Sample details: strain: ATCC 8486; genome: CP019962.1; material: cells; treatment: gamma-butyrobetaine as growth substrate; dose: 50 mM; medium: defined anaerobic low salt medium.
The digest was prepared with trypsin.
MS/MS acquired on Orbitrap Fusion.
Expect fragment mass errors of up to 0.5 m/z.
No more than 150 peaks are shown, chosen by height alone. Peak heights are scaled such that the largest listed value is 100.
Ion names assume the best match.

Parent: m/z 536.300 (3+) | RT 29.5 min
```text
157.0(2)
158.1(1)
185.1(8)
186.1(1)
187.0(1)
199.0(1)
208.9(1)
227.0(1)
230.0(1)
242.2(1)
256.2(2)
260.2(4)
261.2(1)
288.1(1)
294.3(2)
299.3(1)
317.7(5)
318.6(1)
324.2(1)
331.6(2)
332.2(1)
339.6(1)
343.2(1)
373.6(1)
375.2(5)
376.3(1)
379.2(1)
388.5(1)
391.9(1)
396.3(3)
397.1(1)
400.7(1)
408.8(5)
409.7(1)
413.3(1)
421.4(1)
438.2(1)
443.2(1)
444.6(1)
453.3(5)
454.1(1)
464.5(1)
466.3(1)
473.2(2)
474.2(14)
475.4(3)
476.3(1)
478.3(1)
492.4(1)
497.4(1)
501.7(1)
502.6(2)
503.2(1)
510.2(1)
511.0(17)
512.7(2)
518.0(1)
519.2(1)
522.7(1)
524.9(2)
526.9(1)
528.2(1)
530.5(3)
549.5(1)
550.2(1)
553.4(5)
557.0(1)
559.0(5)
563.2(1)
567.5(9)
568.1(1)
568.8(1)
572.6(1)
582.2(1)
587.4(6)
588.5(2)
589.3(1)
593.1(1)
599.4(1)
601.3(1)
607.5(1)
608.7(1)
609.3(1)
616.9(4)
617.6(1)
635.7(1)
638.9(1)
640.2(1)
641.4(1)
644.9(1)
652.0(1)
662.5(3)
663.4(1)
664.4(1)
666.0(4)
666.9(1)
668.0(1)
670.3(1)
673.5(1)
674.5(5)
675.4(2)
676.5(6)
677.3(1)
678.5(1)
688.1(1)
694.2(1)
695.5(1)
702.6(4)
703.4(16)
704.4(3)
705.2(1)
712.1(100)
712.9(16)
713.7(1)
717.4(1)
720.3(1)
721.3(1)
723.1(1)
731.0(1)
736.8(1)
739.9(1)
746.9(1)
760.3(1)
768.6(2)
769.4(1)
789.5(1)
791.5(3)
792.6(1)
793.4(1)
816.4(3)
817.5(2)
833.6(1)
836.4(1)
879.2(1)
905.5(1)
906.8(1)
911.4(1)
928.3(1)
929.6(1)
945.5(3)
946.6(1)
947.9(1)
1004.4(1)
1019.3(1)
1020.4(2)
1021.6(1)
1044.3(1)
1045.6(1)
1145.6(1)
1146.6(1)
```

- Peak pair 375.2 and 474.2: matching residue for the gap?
  The gap amounts to 99.0; the matching residue is valine (V) at residue mass 99.1.

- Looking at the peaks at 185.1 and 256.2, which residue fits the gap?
  Subtraction gives 71.1, which matches the residue mass of alanine (A) (71.0).

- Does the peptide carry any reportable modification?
  No, nothing to report.

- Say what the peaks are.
  a2 (157.0); b2 (185.1); b3 (256.2); y2 (260.2); b7 2+ (331.6); y3 (375.2); y3 iso1 (376.3); b8 2+ (396.3); y7 2+ (408.8); b9 2+ (453.3); y8 2+ (473.2); y4 (474.2); y4 iso1 (475.4); b10 2+ (511.0); b11 2+ (567.5); y5 (587.4); y5 iso1 (588.5); b12 2+ (616.9); b7 (662.5); b7 iso1 (663.4); b13 2+ (674.5); y12 2+ (676.5); y13 2+ (712.1); b8 (791.5); b8 iso1 (792.6); y7 (816.4); y7 iso1 (817.5); y8 (945.5); y8 iso1 (946.6); b10 (1020.4); b10 iso1 (1021.6)

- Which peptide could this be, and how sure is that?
  ALAAHVVENDLVDLK
Confidence: 99%
Competing matches: nothing close